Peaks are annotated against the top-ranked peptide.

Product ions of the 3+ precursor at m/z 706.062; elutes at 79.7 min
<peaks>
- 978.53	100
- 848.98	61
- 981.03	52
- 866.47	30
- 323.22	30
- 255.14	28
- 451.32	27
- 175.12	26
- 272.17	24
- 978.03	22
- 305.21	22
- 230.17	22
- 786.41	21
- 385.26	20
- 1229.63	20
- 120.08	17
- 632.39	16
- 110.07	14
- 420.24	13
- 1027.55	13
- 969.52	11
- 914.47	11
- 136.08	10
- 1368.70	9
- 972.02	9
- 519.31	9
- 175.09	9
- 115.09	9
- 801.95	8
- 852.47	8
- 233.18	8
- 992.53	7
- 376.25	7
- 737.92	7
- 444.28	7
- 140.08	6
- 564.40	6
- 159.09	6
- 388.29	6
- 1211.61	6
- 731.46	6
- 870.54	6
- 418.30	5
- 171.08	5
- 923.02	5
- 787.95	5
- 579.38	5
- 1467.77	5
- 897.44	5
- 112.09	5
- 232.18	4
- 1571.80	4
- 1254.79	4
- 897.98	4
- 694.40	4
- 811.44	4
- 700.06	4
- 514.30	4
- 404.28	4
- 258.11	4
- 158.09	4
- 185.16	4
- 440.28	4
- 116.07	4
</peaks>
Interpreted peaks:
175.12,y1
272.17,y2
385.26,y3
514.30,y4
786.41,y7
914.47,y8
1027.55,y9
1229.63,y10
848.98,y14²⁺
420.24,b1
519.31,b2
632.39,b3
731.46,b4
444.28,b5²⁺
694.40,b9²⁺
737.92,b10²⁺
801.95,b11²⁺
866.47,b12²⁺
923.02,b13²⁺
158.09,y1-NH3
255.14,y2-NH3
897.44,y8-NH3
1211.61,y10-H2O
1368.70,y11-NH3
1467.77,y12-NH3
870.54,b5-NH3
700.06,precursor-H2O³⁺
258.11,internal QE
112.09,immonium R-NH3
159.09,immonium W
305.21,tag ion
Hits:
* (tmtpro)-DVLVRW(ox)LQGSQELPR (90%)
Modifications: a TMTpro tag on the N-terminus and oxidation on W6 | Calculated mass: 2115.1761 Da | Bonds covered: 14 of 14 | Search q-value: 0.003 | Observed mass: 2115.164 Da | Order not fixed by the main ion series: none

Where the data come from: Sampled organism(s): Homo sapiens. Peptides were produced with trypsin as the protease. MS instrument: Orbitrap Exploris 480 | fragmentation: HCD.